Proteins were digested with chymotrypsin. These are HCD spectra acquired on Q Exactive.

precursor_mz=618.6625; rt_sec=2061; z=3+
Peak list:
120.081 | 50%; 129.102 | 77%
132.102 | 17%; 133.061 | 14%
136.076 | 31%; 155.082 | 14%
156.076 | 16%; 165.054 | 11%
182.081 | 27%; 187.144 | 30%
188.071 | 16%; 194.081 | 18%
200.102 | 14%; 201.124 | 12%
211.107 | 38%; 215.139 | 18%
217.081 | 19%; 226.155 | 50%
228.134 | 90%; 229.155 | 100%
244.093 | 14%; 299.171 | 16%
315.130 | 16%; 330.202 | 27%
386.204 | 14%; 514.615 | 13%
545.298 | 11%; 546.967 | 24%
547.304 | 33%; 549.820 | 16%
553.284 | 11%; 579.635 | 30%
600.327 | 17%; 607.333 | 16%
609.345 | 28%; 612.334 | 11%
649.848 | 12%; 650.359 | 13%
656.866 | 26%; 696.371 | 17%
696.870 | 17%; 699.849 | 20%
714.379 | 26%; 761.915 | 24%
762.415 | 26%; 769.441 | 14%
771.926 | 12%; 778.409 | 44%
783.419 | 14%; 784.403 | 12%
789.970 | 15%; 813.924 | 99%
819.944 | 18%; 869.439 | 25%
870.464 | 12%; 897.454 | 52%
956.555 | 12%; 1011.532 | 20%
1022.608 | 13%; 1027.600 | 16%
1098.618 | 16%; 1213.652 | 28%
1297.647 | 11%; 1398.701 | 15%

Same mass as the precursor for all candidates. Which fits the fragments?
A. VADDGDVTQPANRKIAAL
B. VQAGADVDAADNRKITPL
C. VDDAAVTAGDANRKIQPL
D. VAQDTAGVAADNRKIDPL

Candidate B.

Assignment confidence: near certain
Fragment matches: 132.102 y1; 200.102 int(AGA); 211.107 b2-NH3; 228.134 b2; 229.155 y2; 244.093 int(GAD); 299.171 b3; 315.130 int(AGAD); 330.202 y3; 549.820 y10(2+); 607.333 y11(2+); 656.866 y12(2+); 714.379 y13(2+); 778.409 y15(2+); 813.924 y16(2+); 869.439 y17-NH3(2+); 956.555 y8; 1027.600 y9; 1098.618 y10; 1213.652 y11